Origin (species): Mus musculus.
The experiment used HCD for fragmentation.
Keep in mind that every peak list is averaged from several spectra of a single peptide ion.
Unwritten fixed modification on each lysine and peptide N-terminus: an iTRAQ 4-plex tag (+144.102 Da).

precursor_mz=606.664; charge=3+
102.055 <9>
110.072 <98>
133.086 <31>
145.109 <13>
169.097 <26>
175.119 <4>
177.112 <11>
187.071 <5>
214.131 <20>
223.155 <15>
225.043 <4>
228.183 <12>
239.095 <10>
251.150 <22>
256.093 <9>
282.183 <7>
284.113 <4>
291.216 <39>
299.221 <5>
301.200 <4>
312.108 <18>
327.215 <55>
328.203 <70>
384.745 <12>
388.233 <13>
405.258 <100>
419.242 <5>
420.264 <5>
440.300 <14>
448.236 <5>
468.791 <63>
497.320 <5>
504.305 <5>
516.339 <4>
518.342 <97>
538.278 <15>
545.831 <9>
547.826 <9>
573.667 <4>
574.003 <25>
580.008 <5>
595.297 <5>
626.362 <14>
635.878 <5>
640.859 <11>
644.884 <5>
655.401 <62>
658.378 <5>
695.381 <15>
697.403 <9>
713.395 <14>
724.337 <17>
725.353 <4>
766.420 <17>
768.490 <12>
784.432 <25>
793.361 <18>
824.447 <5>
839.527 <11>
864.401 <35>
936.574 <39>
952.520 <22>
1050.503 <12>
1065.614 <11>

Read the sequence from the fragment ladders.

The precursor m/z of 606.664 at charge 3+ translates to a neutral mass of 1816.970 Da.

y series, read from the C-terminus, beginning at water plus a proton (19.018):
y1 291.216: +272.198 = K(+144.10)
y2 405.258: +114.042 = N
y3 518.342: +113.084 = L/I
y4 655.401: +137.059 = H
y5 768.490: +113.089 = L/I
y6 839.527: +71.037 = A
y7 936.574: +97.047 = P
Whole peptide (MH+) minus the last y ion: 881.40 = an open gap

b ions, from the N-terminus, starting at a proton (1.007):
b1 312.108: +311.101 = S(+79.97) with the terminal +144.10
b3 538.278: +226.170 = a mass that would fit L/I + L/I
b4 595.297: +57.019 = G
b5 724.337: +129.040 = E
b 1050.503: +326.166 = an open gap

Across the two ladders, b 724.337 to the complement of y 936.574: 158.07 = possibly A + S, or G + T

Partial sequence: S[Phospho](226.170 Da)GE(158.07 Da)PALHLNK. L = Leu or Ile.

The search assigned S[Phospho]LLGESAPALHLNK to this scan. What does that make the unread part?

226.170 Da is LL, whose residues add up to 226.168.
158.07 Da is SA, whose residues add up to 158.069.
Whole peptide: calculated 1816.969 Da, measured 1816.970.

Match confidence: 99%
Interpreted peaks: {"102.055": "imm E", "110.072": "imm H", "145.109": "cleaved tag", "169.097": "internal AP", "187.071": "internal GE", "223.155": "internal LH-CO", "251.150": "internal LH", "282.183": "internal PAL", "284.113": "a1", "291.216": "y1", "312.108": "b1", "327.215": "b2-H3PO4", "328.203": "y4^2", "384.745": "y5^2", "388.233": "y2-NH3", "405.258": "y2", "419.242": "internal PALH", "420.264": "y6^2", "440.300": "b3-H3PO4", "468.791": "y7^2", "497.320": "b4-H3PO4", "504.305": "y8^2", "518.342": "y3", "538.278": "b3", "547.826": "y9^2", "574.003": "precursor-H3PO4^3", "595.297": "b4", "626.362": "b5-H3PO4", "640.859": "y11^2", "655.401": "y4", "658.378": "b12-H3PO4^2", "697.403": "y12^2", "713.395": "b6-H3PO4", "724.337": "b5", "725.353": "b5 isotope", "768.490": "y5", "784.432": "b7-H3PO4", "793.361": "b6-H2O", "839.527": "y6", "864.401": "b7-H2O", "936.574": "y7", "952.520": "b9-H3PO4", "1050.503": "b9", "1065.614": "b10-H3PO4"}